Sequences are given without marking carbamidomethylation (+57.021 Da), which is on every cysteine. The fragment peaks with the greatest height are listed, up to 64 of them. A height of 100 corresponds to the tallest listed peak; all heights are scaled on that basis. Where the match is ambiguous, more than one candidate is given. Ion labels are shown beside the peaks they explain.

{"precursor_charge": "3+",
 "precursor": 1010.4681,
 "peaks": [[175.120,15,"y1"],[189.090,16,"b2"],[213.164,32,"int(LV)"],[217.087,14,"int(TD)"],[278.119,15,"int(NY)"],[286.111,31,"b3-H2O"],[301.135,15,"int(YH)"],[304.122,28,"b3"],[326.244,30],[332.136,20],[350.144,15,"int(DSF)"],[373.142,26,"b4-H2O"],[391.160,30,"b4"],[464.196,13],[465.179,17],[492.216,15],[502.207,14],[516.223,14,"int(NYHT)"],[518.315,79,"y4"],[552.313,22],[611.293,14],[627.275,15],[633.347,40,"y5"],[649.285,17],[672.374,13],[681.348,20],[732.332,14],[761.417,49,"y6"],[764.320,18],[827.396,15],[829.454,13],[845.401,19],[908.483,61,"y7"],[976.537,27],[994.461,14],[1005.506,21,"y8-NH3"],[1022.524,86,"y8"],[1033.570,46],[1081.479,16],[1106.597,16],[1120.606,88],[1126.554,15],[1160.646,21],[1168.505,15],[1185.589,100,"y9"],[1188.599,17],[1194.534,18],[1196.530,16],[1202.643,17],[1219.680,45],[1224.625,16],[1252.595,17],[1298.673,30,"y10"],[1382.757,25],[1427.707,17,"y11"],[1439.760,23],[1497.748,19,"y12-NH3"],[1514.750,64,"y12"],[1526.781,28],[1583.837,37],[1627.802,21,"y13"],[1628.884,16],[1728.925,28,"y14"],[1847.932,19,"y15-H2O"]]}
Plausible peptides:
  STDSFDYANYHTISEIYNFQDMLVR	0.99
PTMs: none; Chemical formula: C135H193N33O45S; Error: +9.1 ppm; Cleavages seen: 15 of 24; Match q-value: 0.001; Protein: Carboxypeptidase A1 (CPA1, A0A671V097); Position in protein: 127-151; Species: Sparus aurata; Measured neutral mass: 3028.382 Da

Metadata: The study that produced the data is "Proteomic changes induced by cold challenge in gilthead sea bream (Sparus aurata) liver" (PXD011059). Material from Sparus aurata was analysed. The sample: material: liver (pool of three fish); time: t2 (end of 4-week cold maintenance at 11 °C); medium: experimental feed formulation; setting: recirculating aquaculture system tanks; extract: urea/thiourea/CHAPS protein extract, filter-aided tryptic digest. enzyme=trypsin. Acquisition instrument: Q-Tof Ultima.